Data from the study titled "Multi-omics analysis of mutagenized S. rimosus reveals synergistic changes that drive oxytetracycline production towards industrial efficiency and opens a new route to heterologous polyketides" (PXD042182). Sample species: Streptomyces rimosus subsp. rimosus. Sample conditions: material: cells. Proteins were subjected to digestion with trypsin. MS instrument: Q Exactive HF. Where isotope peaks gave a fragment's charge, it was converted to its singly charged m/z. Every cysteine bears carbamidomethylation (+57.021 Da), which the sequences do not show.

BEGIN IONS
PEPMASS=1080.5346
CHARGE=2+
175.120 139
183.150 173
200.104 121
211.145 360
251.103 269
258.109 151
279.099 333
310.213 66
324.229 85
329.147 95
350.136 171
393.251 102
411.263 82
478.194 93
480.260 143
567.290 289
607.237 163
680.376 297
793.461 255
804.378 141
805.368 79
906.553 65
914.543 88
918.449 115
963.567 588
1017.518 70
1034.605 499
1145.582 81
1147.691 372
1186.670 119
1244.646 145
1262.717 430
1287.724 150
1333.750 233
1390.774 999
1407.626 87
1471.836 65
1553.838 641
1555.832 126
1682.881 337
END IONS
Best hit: DYAQEYGADLAGLILSGTFR
Confidence in the match: 99%
Mods: none
Chemical formula: C97H146N24O32
Monoisotopic mass: 2159.0535 Da
Matched intensity: 76%
Bond coverage: 16 of 19
From protein: Phospholipase YtpA (ytpA, A0ABY3YV36)
Protein's organism: Streptomyces rimosus
Order taken from the database: D1-Y2, G17-F19
Annotation: 175.12 is y1+ | 200.10 is internal AQ | 251.10 is a2+ | 258.11 is internal QE | 279.10 is b2+ | 329.15 is internal AQE | 350.14 is b3+ | 478.19 is b4+ | 480.26 is y4+ | 567.29 is y5+ | 607.24 is b5+ | 680.38 is y6+ | 793.46 is y7+ | 906.55 is y8+ | 963.57 is y9+ | 1034.61 is y10+ | 1147.69 is y11+ | 1262.72 is y12+ | 1333.75 is y13+ | 1390.77 is y14+ | 1553.84 is y15+ | 1682.88 is y16+